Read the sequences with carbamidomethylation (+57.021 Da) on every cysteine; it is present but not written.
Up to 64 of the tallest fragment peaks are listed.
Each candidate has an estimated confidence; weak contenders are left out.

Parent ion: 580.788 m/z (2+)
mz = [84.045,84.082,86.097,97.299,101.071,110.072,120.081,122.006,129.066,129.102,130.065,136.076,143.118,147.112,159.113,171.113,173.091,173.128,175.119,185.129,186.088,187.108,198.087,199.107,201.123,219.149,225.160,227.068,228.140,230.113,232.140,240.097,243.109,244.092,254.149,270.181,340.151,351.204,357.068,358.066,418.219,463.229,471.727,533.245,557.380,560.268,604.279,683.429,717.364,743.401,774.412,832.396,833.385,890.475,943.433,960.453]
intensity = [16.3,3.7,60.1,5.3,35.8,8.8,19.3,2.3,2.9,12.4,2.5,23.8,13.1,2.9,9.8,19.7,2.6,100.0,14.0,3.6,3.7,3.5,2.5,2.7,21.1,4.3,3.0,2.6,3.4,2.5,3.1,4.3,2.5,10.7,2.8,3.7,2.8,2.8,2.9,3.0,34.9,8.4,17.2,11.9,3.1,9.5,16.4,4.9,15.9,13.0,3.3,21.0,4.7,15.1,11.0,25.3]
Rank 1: TVQDLADWGR
Conf.: secure, 99%
Formula: C50H77N15O17; Explained intensity: 63%; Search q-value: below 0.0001; Taxon: Caulobacter vibrioides; Order taken from the database: T1-V2
Marked peaks: imm Q-NH3 (84.045); imm L/I (86.097); imm Q (101.071); a2 (173.128); y1 (175.119); internal LA (185.129); b2 (201.123); y2 (232.140); internal QD (244.092); y3 (418.219); y8-H2O^2 (471.727); y4 (533.245); y5 (604.279); y6 (717.364); y7 (832.396); y8-NH3 (943.433); y8 (960.453)

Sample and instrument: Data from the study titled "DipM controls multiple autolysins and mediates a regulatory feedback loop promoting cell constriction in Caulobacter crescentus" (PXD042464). The analysed material came from Caulobacter vibrioides. Conditions of this sample: strain: NA1000 derivative; material: cells; extract: anti-FLAG co-immunoprecipitation after formaldehyde crosslinking. For digestion, trypsin was used. Mass spectrometer: Q Exactive Plus. Fragmentation method: HCD.